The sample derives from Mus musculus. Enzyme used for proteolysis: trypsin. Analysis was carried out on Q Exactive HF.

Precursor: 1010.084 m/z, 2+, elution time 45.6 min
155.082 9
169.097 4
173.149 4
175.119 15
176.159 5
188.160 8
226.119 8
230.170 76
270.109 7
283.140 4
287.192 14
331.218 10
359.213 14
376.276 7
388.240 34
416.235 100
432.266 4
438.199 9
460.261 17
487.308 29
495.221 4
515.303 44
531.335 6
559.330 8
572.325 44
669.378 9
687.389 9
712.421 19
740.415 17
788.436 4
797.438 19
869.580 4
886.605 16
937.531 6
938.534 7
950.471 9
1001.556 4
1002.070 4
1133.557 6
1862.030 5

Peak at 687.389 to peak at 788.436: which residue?
The gap is 101.047, which matches threonine (T), residue mass 101.048.

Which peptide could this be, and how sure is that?
[+229.1629]-ETVQTTEDQILK[+229.1629]R (high)

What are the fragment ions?
175.119	y1
230.170	intact tag
331.218	a1
359.213	b1
432.266	a2
460.261	b2
531.335	a3
559.330	b3
669.378	b4-H2O
687.389	b4
788.436	b5
869.580	y5-NH3
886.605	y5
1133.557	b8

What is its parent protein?
Vinculin (Vcl, Q64727), residues 60 to 72; it is shared, with other genes numbering 1.

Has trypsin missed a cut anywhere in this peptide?
1, namely after K12.

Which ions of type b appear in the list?
b1, b2, b3, b4, b5 and b8.